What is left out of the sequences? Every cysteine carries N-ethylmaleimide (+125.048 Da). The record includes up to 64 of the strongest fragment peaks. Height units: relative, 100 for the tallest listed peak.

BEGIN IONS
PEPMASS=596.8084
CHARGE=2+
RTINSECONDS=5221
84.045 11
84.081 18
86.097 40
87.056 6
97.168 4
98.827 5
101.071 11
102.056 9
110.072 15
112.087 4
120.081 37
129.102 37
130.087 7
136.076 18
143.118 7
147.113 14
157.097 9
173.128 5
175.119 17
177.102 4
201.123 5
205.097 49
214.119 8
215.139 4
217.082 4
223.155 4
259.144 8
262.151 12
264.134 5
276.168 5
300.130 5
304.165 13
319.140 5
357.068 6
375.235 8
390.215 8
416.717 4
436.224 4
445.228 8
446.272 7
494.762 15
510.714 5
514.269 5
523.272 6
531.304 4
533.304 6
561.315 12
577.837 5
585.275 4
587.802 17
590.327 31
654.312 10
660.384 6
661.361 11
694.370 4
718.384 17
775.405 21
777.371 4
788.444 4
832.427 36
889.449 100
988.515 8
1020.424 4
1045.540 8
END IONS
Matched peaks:
m/z 175.12: y1 +R
m/z 262.15: y2 +S
m/z 375.24: y3 +L
m/z 446.27: y4 +A
m/z 533.30: y5 +S
m/z 590.33: y6 +G
m/z 661.36: y7 +A
m/z 718.38: y8 +G
m/z 775.41: y9 +G
m/z 832.43: y10 +G
m/z 416.72: y10++
m/z 889.45: y11 +G
m/z 445.23: y11++
m/z 988.52: y12 +V
m/z 494.76: y12++
m/z 1045.54: y13 +G
m/z 523.27: y13++
m/z 205.10: b2 +FG
m/z 304.17: b3 +V
m/z 436.22: y11-H2O++
m/z 514.27: y13-H2O++
m/z 585.28: b8-H2O
m/z 177.10: a2
m/z 276.17: a3
m/z 587.80: p-H2O++
m/z 129.10: GV-CO internal
m/z 157.10: GV internal
m/z 173.13: LS-CO internal
m/z 201.12: LS internal
m/z 214.12: GVG internal
m/z 86.10: imm L/I
m/z 112.09: imm R-NH3
m/z 120.08: imm F
ID: FGVGGGGAGSALSR
Match confidence: confident
Modified residues: none; Calculated mass: 1191.5996 Da; Mass error: +2.2 ppm; Share of listed intensity explained: 71%; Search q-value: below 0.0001; Measured neutral mass: 1191.602 Da

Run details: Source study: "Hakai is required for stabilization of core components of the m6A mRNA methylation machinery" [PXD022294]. Organism: Drosophila melanogaster. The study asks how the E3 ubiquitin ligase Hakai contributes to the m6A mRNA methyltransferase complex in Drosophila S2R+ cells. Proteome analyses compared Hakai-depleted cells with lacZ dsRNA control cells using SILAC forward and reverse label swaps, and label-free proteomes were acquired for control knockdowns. Recorded for this sample: strain: S2R+; material: cells; genotype: control knockdown (lacZ dsRNA). Cleaved with trypsin. Run on Q Exactive Plus, fragmented with HCD.